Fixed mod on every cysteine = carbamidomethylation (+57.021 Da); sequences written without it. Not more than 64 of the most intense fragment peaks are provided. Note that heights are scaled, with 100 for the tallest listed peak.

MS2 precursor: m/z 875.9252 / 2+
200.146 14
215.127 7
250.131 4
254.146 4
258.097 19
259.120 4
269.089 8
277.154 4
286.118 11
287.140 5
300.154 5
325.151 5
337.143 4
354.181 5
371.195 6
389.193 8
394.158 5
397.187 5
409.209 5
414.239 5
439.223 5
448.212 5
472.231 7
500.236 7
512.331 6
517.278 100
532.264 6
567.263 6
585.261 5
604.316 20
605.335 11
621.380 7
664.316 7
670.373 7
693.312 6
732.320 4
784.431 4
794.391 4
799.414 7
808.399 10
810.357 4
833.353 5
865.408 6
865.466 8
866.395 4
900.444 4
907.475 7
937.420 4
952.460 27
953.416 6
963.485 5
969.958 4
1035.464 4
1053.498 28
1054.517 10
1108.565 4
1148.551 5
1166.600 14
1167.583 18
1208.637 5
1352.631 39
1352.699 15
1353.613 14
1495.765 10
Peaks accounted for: 517.278 is y4, 604.316 is y5 +S, 808.399 is y7 +GF, 865.408 is y8 +G, 952.460 is y9 +S, 1053.498 is y10 +T, 1166.600 is y11 +I, 1352.631 is y13 +GE, 286.118 is b3 +GNN, 585.261 is b6 +IGE, 799.414 is b8 +IT, 500.236 is y4-NH3, 1035.464 is y10-H2O, 1148.551 is y11-H2O, 269.089 is b3-NH3, 567.263 is b6-H2O, 300.154 is internal IGE, 1054.517 is y10 isotope, 1353.613 is y13 isotope
Best match: GNNIGEITSGGFSPCLK - 99%
Mods: only the fixed ones
Elemental formula: C74H119N21O26S
Calculated monoisotopic mass: 1749.8356 Da
Mass error: +0.1 ppm
Explained intensity: 53%
Backbone bonds with an ion: 9 of 16
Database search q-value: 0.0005
Protein: Aminomethyltransferase (COLO4_31797, A0A1R3H3A5)
Residues: 345-361
Protein's organism: Corchorus olitorius
Precursor neutral mass: 1749.836 Da

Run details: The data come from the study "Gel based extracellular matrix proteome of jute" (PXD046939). In terms of species, the sample is from Corchorus olitorius. Sample conditions: strain: O-4; material: seedling. Protein digestion was performed with trypsin. Measurements were performed with TripleTOF 6600 as the instrument.